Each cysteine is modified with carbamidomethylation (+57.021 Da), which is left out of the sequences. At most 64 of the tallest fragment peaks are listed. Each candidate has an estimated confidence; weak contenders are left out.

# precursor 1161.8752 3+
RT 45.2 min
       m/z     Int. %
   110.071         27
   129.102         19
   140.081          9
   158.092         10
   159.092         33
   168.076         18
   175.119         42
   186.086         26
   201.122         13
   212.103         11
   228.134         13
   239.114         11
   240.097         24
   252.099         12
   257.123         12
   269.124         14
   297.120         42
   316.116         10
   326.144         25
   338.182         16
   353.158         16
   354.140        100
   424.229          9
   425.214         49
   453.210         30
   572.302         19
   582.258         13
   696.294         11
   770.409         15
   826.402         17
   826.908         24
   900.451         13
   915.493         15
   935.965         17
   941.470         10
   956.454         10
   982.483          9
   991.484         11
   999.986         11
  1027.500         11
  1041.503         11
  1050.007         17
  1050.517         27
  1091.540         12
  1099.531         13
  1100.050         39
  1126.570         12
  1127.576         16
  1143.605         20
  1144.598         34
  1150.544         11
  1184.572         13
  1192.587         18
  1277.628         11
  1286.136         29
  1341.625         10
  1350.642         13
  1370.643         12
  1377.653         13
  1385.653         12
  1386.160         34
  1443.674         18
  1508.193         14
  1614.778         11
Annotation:
y1	175.119
y2	338.182
y7	915.493
y9	1143.605
y9^2	572.302
y13^2	826.402
y17^2	1050.007
y18^2	1099.531
y19^2	1192.587
y22^2	1385.653
b2	186.086
b3	257.123
y6-NH3	770.409
y8-NH3	1027.500
y9-NH3	1126.570
y17-NH3^2	1041.503
y21-NH3^2	1341.625
b2-H2O	168.076
b3-H2O	239.114
b3-NH3	240.097
b4-NH3	297.120
b5-H2O	353.158
b5-NH3	354.140
b6-NH3	453.210
b7-NH3	582.258
b8-H2O	696.294
a2	158.092
internal VT	201.122
immonium H	110.071
immonium W	159.092
y13^2 iso1	826.908
y17^2 iso1	1050.517
y9-NH3 iso1	1127.576
y22^2 iso1	1386.160
Suggested sequence: QGAGGVEDAEWWVTQAFHQQDVEQGHVRYR
Assignment confidence: good, 90%
Modifications: none
Chemical formula: C153H219N47O48
Matched intensity: 60%
Backbone bonds with an ion: 11 of 29
Observed mass: 3482.604 Da
Order not fixed by the main ion series: Q1-G2, G4-D8, A9-W11, T14-F17, H18-D21, V22-E23, Q24-R28

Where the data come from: Fragmented by HCD. Source: synthetic peptides.